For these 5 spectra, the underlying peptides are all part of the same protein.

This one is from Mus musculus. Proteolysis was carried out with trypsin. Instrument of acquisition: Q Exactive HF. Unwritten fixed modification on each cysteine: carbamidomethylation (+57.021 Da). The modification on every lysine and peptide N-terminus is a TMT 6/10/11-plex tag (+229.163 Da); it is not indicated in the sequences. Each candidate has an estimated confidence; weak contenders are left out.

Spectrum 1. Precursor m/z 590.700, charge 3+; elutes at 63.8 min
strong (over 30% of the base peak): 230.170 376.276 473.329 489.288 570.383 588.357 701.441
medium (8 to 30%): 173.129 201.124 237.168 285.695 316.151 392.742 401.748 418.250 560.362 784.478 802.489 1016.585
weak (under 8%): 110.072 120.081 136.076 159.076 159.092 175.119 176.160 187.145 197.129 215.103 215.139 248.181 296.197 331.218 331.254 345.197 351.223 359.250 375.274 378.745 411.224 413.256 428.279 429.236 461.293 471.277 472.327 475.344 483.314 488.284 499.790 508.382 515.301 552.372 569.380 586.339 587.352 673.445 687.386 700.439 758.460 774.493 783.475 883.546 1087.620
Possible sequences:
#1 TSAVLTVDALPPK	very high
Interpreted peaks: b4 = 588.36 | y2 = 473.33 | y1 = 376.28 | b5 = 701.44 | y3 = 570.38 | b3 = 489.29 | intact tag = 230.17 | b6-H2O = 784.48 | b6 = 802.49 | b8 = 1016.59 | y3++ = 285.70 | int(TVD) = 316.15 | int(TV-CO) = 173.13 | y2++ = 237.17 | a4 = 560.36 | int(TV) = 201.12 | b2 = 418.25 | int(LT-H2O) = 197.13 | a3 = 461.29 | int(VD) = 215.10 | int(LT) = 215.14 | b1 = 331.22 | y3-H2O = 552.37 | int(LTVD) = 429.24 | a5 = 673.45 | b9 = 1087.62 | b3-H2O = 471.28 | b7-H2O = 883.55 | int(SA) = 159.08 | int(LT-CO) = 187.15 | y1-NH3 = 359.25 | a6 = 774.49

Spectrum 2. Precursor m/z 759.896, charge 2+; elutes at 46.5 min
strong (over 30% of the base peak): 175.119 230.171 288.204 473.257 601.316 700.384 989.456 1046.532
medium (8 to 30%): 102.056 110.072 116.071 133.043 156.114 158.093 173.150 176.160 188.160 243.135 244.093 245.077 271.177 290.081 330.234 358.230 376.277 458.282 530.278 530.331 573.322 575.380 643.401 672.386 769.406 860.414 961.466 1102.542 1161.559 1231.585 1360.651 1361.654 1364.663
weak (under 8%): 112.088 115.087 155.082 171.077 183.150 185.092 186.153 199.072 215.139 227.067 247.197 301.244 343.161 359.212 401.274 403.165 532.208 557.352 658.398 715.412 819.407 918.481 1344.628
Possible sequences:
#1 QDGAVCELEIR	very high
Interpreted peaks: intact tag = 230.17 | y1 = 175.12 | y2 = 288.20 | y9 = 1046.53 | b4 = 601.32 | b5 = 700.38 | b2 = 473.26 | b7 = 989.46 | b1 = 358.23 | y1-NH3 = 158.09 | y4 = 530.33 | b3 = 530.28 | b6 = 860.41 | a1 = 330.23 | int(CE) = 290.08 | y10 = 1161.56 | imm E = 102.06 | a4 = 573.32 | y2-NH3 = 271.18 | b8 = 1102.54 | imm C(cam) = 133.04 | a7 = 961.47 | int(EL) = 243.14 | int(DGA) = 244.09 | b9 = 1231.59 | a5 = 672.39 | int(EL-CO) = 215.14 | int(CEL) = 403.17 | imm R-NH3 = 112.09 | y6 = 819.41 | int(CELE) = 532.21 | y7 = 918.48 | int(DGAV) = 343.16

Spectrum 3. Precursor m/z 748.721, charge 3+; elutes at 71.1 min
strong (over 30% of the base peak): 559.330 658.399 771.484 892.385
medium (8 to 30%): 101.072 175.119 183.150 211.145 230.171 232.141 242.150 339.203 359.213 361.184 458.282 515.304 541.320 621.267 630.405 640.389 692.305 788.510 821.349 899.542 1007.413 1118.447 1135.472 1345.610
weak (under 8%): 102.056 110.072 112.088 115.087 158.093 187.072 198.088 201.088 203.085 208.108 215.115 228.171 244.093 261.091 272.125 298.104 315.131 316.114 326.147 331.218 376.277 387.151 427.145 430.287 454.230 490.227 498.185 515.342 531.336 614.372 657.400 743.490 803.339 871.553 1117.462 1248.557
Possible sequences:
#1 EVTVIQPLQDAEAMEEGR	very high
Interpreted peaks: b4 = 658.40 | b3 = 559.33 | b5 = 771.48 | y8 = 892.39 | int(PL-CO) = 183.15 | b2 = 458.28 | b4-H2O = 640.39 | b3-H2O = 541.32 | y6 = 692.31 | b6 = 899.54 | b1 = 359.21 | y2 = 232.14 | imm Q = 101.07 | a4 = 630.41 | y9 = 1007.41 | y12 = 1345.61 | y10 = 1135.47 | y3 = 361.18 | int(PL) = 211.15 | y7 = 821.35 | y1 = 175.12 | int(IQP) = 339.20 | intact tag = 230.17 | y10-NH3 = 1118.45 | y5 = 621.27 | int(IQ) = 242.15 | int(PLQD) = 454.23 | y1-NH3 = 158.09 | a1 = 331.22 | int(AE) = 201.09 | int(QD) = 244.09 | y4 = 490.23 | a3 = 531.34 | a2 = 430.29 | int(DAE) = 316.11 | int(AEA) = 272.13 | y11 = 1248.56 | int(ME) = 261.09 | a5 = 743.49 | int(DAEA) = 387.15 | y10-H2O = 1117.46 | y2-NH3 = 215.12 | int(DAE-H2O) = 298.10 | imm R-NH3 = 112.09 | y7-H2O = 803.34 | imm E = 102.06 | a6 = 871.55 | int(QDA) = 315.13 | int(DA) = 187.07 | int(AM) = 203.09

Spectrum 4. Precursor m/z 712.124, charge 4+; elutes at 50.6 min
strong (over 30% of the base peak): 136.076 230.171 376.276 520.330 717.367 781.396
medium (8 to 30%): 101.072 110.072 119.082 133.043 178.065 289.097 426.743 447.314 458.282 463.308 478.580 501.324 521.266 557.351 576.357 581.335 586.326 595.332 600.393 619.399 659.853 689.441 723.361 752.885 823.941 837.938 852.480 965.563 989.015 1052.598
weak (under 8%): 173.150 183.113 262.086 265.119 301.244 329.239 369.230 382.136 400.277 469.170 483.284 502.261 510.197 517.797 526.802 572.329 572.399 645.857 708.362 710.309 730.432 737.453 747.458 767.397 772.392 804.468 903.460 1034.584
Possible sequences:
#1 GLTVHDLSHEDAGLYTCQVGSK	very high
Interpreted peaks: y3 = 520.33 | b13++ = 781.40 | intact tag = 230.17 | imm Y = 136.08 | b11++ = 717.37 | y1 = 376.28 | imm H = 110.07 | y4 = 619.40 | b6 = 852.48 | b6++ = 426.74 | b12++ = 752.89 | y2 = 463.31 | b4 = 600.39 | b10++ = 659.85 | imm C(cam) = 133.04 | b3 = 501.32 | b13+++ = 521.27 | b14++ = 837.94 | b7 = 965.56 | b11+++ = 478.58 | int(CQ) = 289.10 | b8 = 1052.60 | b9-H2O++ = 586.33 | b9++ = 595.33 | imm Q = 101.07 | b13-H2O++ = 772.39 | b8-H2O++ = 517.80 | y5-NH3 = 730.43 | int(TC) = 262.09 | b8-H2O = 1034.58 | b8++ = 526.80 | y5 = 747.46 | b5 = 737.45 | b7++ = 483.28 | b11-H2O++ = 708.36 | b2 = 400.28 | int(HED) = 382.14 | b5++ = 369.23 | b12+++ = 502.26 | int(SHED) = 469.17 | a4 = 572.40 | int(YT) = 265.12

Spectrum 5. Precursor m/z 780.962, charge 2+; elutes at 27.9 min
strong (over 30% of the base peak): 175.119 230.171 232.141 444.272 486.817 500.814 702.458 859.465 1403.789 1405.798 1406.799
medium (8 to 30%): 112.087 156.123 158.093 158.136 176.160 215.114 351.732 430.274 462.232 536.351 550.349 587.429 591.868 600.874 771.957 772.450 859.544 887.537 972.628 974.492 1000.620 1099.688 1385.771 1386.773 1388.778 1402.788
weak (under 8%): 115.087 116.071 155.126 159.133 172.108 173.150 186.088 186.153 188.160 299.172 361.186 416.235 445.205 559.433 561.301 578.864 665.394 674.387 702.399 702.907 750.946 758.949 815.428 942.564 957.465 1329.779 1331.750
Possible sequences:
#1 KDGQLVTEGR	very high
Interpreted peaks: y8 = 859.47 | y2 = 232.14 | intact tag = 230.17 | b5++ = 500.81 | b2 = 702.46 | y1 = 175.12 | b6++ = 550.35 | b4 = 887.54 | y1-NH3 = 158.09 | b5 = 1000.62 | b1 = 587.43 | precursor-NH3++ = 772.45 | y9 = 974.49 | y4 = 462.23 | imm R-NH3 = 112.09 | b7++ = 600.87 | precursor-H2O++ = 771.96 | b7-H2O++ = 591.87 | b6 = 1099.69 | y2-NH3 = 215.11 | a4 = 859.54 | a5 = 972.63 | b8++ = 665.39 | a1 = 559.43 | y5 = 561.30 | y6 = 674.39 | b8 = 1329.78 | int(GQ) = 186.09 | int(GQL) = 299.17 | y3 = 361.19 | y9-NH3 = 957.47 | y4-NH3 = 445.21

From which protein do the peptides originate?
Obscurin (Obscn, A2AAJ9).